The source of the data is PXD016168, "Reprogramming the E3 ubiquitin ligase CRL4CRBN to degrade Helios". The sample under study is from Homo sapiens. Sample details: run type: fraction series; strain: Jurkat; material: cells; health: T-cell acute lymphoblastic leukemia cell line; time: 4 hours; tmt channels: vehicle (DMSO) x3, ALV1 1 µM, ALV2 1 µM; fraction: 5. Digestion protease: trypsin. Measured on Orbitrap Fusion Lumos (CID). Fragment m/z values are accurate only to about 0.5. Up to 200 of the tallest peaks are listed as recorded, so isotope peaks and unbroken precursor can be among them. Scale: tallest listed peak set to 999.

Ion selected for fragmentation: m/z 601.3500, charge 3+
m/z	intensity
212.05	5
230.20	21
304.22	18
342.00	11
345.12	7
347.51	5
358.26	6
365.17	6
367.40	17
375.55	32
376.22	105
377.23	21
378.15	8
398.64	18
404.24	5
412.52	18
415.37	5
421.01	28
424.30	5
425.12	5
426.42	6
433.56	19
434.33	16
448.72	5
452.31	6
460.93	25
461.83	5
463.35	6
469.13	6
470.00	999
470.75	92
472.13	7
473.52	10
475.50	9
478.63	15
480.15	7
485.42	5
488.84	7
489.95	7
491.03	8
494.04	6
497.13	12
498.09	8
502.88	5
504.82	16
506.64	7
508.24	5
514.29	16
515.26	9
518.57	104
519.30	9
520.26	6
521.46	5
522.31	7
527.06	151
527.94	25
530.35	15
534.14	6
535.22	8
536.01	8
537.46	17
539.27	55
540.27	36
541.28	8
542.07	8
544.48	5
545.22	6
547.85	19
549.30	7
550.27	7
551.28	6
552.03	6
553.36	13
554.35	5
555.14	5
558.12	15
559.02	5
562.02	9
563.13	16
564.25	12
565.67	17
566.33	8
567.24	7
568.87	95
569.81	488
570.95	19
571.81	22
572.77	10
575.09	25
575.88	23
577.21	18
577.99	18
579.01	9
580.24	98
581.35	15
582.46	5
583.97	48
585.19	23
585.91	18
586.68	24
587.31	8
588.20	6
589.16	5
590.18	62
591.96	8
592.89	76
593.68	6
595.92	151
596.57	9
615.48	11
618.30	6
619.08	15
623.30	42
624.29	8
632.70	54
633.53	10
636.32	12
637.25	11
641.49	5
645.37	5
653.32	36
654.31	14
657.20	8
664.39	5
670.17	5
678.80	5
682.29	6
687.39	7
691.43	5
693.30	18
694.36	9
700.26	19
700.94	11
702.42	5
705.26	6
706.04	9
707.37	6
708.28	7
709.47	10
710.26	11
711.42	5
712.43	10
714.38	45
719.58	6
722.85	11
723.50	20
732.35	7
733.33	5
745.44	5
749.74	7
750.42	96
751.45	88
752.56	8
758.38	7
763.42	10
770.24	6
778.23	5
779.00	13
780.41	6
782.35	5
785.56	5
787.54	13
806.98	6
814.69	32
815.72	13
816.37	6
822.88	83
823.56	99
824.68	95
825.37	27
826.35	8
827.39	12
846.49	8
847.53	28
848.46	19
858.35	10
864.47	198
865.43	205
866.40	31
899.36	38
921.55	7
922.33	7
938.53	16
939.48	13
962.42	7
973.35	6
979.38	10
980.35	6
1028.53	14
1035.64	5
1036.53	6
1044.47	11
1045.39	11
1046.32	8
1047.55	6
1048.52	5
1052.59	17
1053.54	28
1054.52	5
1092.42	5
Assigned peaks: 376.22 = y1, 539.27 = y2, 653.32 = y3, 750.42 = y4, 864.47 = y5, 823.56 = b5, 470.00 = b6^2, 527.06 = b7^2, 460.93 = b6-H2O^2, 623.30 = b9-H2O^2, 377.23 = y1 M+1, 654.31 = y3 M+1
Top candidate: [+229.1629]-QRPVIDNPNYK[+229.1629]
Certainty: almost certain
Could also be: nothing close
Calculated monoisotopic mass: 1801.0252 Da
Backbone bonds with an ion: 6 of 10
Protein match: Calnexin (CANX, P27824)
Measured neutral mass: 1801.028 Da
Residues the ladder does not order: Q1-I5